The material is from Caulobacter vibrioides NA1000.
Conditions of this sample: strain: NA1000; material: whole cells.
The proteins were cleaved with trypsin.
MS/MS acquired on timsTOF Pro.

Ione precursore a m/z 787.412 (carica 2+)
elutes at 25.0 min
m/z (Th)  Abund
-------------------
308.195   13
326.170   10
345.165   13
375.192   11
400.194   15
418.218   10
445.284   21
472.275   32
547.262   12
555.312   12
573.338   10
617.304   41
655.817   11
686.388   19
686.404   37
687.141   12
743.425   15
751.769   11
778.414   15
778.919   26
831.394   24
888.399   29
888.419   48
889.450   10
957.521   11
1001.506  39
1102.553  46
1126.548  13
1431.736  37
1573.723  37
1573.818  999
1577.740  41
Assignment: KTLETIGDVAENQR
Confidence: very likely, 90%
Lower-ranked matches: nothing close
Elemental formula: C65H112N20O25
Monoisotopic mass: 1572.8107 Da
Matched intensity: 81%
Protein match: Polar localization protein TipN (tipN, A0A0H3C899)
Precursor neutral mass: 1572.809 Da
Peaks accounted for: 400.194 = y3-NH3 | 472.275 = b4 | 555.312 = b5-H2O | 617.304 = y5 | 686.404 = b6 | 743.425 = b7 | 778.414 = prec-H2O 2+ | 778.919 = prec-H2O 2+ isotope | 831.394 = y7 | 888.419 = y8 | 957.521 = b9 | 1001.506 = y9 | 1102.553 = y10 | 1573.818 = prec